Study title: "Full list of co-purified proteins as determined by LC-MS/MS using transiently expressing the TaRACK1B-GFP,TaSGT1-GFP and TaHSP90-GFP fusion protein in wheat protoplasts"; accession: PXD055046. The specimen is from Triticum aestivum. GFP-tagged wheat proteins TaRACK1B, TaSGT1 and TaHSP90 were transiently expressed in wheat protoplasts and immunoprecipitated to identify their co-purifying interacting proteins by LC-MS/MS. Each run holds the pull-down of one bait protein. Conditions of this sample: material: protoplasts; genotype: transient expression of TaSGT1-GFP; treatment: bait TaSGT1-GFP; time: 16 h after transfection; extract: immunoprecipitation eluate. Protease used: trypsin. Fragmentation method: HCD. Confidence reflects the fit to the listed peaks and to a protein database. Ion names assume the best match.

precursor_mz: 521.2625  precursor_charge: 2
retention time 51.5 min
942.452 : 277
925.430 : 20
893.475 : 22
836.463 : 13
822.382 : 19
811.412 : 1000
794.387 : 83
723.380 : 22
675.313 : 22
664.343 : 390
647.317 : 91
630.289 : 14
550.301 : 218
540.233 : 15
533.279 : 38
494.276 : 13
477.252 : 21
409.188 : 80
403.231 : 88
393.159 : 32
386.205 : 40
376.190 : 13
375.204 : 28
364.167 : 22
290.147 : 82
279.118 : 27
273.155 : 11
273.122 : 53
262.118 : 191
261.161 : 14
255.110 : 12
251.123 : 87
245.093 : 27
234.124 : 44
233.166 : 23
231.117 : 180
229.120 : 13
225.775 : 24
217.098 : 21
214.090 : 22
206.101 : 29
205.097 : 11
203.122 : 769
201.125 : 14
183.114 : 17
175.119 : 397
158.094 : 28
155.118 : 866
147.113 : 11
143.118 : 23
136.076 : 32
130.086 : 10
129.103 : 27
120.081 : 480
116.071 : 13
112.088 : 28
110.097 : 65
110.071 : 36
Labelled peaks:
* 112.09 = Imm-R-NH3
* 120.08 = Imm-F
* 158.09 = y1-NH3
* 175.12 = y1
* 201.13 = internal LD-CO
* 203.12 = a2
* 229.12 = internal LD
* 231.12 = b2
* 233.17 = internal FL-CO
* 234.12 = internal FN-CO
* 251.12 = internal MF-CO
* 261.16 = internal FL
* 262.12 = internal FN
* 273.12 = y2-NH3
* 279.12 = internal MF
* 290.15 = y2
* 375.20 = internal NFL
* 376.19 = internal FLD
* 386.21 = y3-NH3
* 393.16 = internal MFN
* 403.23 = y3
* 409.19 = internal FNF
* 533.28 = y4-NH3
* 540.23 = internal MFNF
* 550.30 = y4
* 647.32 = y5-NH3
* 664.34 = y5
* 794.39 = y6-NH3
* 811.41 = y6
* 925.43 = y7-NH3
* 942.45 = y7
Proposed peptide: VMFNFLDR
Match confidence: almost certain, 99%
Other candidates: none
Modifications: none; Chemical formula: C48H72N12O12S; Theoretical neutral mass: 1040.5113 Da; Intensity explained: 77%; Bonds covered: 7 of 7; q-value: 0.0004; Neutral mass: 1040.510 Da; Order taken from the database: none